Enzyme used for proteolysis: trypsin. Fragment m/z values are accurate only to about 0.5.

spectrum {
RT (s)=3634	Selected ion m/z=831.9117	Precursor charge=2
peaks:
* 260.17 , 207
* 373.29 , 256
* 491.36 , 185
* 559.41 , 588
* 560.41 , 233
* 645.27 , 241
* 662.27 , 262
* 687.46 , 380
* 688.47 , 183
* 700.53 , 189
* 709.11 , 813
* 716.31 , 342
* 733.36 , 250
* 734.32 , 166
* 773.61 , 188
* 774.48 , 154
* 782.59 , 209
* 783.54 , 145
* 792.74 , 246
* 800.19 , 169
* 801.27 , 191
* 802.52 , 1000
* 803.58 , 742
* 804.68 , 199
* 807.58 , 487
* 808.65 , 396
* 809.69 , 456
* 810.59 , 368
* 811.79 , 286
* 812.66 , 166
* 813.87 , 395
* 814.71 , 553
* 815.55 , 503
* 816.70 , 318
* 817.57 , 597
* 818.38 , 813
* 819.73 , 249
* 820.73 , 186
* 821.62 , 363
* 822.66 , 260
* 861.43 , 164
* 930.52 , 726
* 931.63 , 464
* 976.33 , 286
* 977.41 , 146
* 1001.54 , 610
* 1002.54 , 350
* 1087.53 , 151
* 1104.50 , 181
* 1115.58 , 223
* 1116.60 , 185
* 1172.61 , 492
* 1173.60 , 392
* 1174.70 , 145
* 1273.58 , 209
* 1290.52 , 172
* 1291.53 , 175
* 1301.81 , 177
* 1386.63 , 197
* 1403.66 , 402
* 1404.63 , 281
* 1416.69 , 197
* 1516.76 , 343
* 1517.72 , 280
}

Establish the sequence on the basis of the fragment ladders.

The 2+ precursor at m/z 831.9117 corresponds to a neutral mass of 1661.809 Da.

y-ion series, C-terminus onward, starting at 19.018 (water plus a proton):
y2 260.17: +241.15 = a gap (could be K/Q + L/I, in either order)
y3 373.29: +113.12 = L/I
y4 559.41: +186.12 = W
y5 687.46: +128.05 = K/Q
y6 802.52: +115.06 = D
y7 930.52: +128.00 = K/Q
y8 1001.54: +71.02 = A
y9 1115.58: +114.04 = N
y10 1172.61: +57.03 = G
y11 1301.81: +129.20 = E
y12 1416.69: +114.88 = D
Subtracting the last y ion from MH+: 246.13 = a gap (could be D + M, or F + V, or M(+15.99) + V, in either order)

b ions in order from the N-terminus, measured from a proton (1.007):
b ion 491.36: +490.35 = a gap, not read here
b ion 662.27: +170.91 = a gap (could be G + N, in either order)
b ion 733.36: +71.09 = A
b ion 861.43: +128.07 = K/Q
b ion 976.33: +114.90 = D
b ion 1104.50: +128.17 = K/Q
b ion 1290.52: +186.02 = W
b ion 1403.66: +113.14 = L/I
b ion 1516.76: +113.10 = L/I
The whole peptide (MH+ - H2O) lies 128.05 above the last b ion, matching K/Q

The steps fix <gap 246.13>DEGNA(K/Q)D(K/Q)WLL(K/Q), where a mass stands for residues that they leave open. I and L are not distinguished.

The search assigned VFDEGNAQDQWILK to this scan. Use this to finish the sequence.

246.13 Da is VF, whose residues add up to 246.137.
The peptide's calculated mass is 1661.805 Da.

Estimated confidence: confident
Fragment assignments:
  802.52 y6+
  709.11 y12++
  930.52 y7+
  1001.54 y8+
  559.41 y4+
  1172.61 y10+
  931.63 y7+ iso1
  1403.66 b12+
  1173.60 y10+ iso1
  687.46 y5+
  1002.54 y8+ iso1
  1516.76 b13+
  716.31 b7-NH3+
  976.33 b9+
  1404.63 b12+ iso1
  1517.72 b13+ iso1
  662.27 b6+
  373.29 y3+
  733.36 b7+
  645.27 b6-NH3+
  560.41 y4+ iso1
  1115.58 y9+
  782.59 y13++
  1273.58 b11-NH3+
  260.17 y2+
  1386.63 b12-NH3+
  1416.69 y12+
  491.36 b4+
  1116.60 y9+ iso1
  688.47 y5+ iso1
  1104.50 b10+
  1301.81 y11+
  1291.53 b11+ iso1
  1290.52 b11+
  861.43 b8+
  1087.53 b10-NH3+
  977.41 b9+ iso1